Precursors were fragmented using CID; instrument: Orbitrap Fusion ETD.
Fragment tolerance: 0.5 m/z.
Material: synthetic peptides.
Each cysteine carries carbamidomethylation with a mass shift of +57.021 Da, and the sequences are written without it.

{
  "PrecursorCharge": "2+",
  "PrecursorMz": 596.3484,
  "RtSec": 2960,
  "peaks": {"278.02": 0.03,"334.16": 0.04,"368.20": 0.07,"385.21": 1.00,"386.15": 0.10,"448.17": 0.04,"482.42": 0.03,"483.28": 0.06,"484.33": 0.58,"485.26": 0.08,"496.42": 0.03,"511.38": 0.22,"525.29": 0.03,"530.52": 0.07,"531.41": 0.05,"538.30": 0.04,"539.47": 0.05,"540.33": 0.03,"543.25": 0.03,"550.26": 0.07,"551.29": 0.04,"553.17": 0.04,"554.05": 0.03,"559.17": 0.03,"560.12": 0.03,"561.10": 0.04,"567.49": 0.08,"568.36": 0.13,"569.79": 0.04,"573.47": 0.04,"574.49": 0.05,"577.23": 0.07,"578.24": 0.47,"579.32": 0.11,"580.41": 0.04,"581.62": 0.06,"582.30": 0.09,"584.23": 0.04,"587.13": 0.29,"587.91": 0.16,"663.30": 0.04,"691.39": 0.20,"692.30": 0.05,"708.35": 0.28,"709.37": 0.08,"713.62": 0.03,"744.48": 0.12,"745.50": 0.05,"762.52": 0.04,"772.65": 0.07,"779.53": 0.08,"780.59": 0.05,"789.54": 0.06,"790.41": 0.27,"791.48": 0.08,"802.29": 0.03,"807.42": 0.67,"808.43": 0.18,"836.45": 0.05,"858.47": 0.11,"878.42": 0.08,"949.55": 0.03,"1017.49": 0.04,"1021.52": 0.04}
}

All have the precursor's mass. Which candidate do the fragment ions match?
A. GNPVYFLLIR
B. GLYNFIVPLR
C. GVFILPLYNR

Answer: B (GLYNFIVPLR). The number of matched b and y ions is 5 for A, 12 for B and 3 for C.

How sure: 0.99
Assigned peaks: b3 334.16 | y3-NH3 368.20 | y3 385.21 | y3 isotope 386.15 | b4 448.17 | y4 484.33 | y4 isotope 485.26 | y8²⁺ 511.38 | b5-H2O 577.23 | b5-NH3 578.24 | b5-NH3 isotope 579.32 | parent-H2O²⁺ 587.13 | b6-NH3 691.39 | b6-NH3 isotope 692.30 | b6 708.35 | b6 isotope 709.37 | y6 744.48 | y6 isotope 745.50 | b7-NH3 790.41 | b7-NH3 isotope 791.48 | b7 807.42 | b7 isotope 808.43 | y7 858.47 | b9 1017.49 | y8 1021.52